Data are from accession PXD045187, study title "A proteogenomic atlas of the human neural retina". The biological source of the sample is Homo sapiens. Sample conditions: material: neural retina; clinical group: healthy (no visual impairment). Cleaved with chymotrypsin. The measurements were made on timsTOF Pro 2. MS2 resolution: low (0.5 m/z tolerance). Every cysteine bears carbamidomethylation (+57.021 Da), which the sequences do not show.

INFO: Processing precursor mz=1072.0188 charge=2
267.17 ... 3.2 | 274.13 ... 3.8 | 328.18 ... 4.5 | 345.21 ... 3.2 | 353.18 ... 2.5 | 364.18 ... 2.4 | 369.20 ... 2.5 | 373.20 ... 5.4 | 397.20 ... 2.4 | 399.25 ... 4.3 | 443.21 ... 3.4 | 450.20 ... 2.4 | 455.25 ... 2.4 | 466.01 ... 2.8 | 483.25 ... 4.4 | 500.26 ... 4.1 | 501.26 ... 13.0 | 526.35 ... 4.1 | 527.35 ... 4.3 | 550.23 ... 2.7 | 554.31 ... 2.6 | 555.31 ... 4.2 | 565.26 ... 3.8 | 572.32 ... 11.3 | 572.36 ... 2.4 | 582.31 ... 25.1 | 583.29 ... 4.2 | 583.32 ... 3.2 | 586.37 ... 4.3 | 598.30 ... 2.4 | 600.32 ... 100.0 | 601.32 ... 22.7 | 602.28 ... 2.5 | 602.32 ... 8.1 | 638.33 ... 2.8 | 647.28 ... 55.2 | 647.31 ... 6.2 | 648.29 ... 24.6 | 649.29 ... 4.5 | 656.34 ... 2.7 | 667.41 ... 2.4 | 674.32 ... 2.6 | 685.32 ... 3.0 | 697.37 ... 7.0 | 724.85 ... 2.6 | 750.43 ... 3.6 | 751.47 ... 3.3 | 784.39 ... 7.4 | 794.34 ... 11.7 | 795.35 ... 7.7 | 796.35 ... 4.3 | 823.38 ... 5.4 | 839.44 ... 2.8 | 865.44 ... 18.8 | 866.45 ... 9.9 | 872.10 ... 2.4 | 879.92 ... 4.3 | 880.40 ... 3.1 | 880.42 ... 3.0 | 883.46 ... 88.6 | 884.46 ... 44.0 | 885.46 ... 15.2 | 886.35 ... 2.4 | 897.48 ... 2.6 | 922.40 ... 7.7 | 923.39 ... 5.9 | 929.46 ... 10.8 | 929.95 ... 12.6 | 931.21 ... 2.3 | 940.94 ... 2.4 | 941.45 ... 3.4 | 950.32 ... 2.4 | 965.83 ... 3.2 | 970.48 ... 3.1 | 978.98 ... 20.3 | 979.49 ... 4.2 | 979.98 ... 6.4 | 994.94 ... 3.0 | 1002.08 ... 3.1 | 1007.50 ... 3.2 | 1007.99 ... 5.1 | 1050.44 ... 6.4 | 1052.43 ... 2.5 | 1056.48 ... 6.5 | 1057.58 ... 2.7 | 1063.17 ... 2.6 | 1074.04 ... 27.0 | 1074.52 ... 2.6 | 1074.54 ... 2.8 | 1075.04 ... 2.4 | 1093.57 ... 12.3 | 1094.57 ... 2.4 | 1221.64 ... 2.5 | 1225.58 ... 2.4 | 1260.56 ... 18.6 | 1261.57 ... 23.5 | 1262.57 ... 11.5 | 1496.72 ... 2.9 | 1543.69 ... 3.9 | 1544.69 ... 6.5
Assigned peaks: y4 = 550.23 | y5 +P = 647.28 | y6 +F = 794.34 | y7 +Q = 922.40 | y8 +Q = 1050.44 | y10 +PI = 1260.56 | y13 +PSV = 1543.69 | b3 +SEG = 274.13 | b4 +V = 373.20 | b5 +Q = 501.26 | b6 +V = 600.32 | b7 +P = 697.37 | b8 +S = 784.39 | b9 +V = 883.46 | b11 +PI = 1093.57 | b12 +Q = 1221.64 | b14 +QF = 1496.72 | b5-H2O = 483.25 | b6-H2O = 582.31 | b9-H2O = 865.44 | a4 = 345.21 | a6 = 572.32 | b6 isotope = 601.32 | y6 isotope = 795.35 | b9 isotope = 884.46 | b11 isotope = 1094.57
Assignment: SEGVQVPSVPIQQFPTEDW
Certainty: 0.99
Also possible: -
Modifications: none; Chemical formula: C97H143N23O32; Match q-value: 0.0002; Neutral mass: 2142.023 Da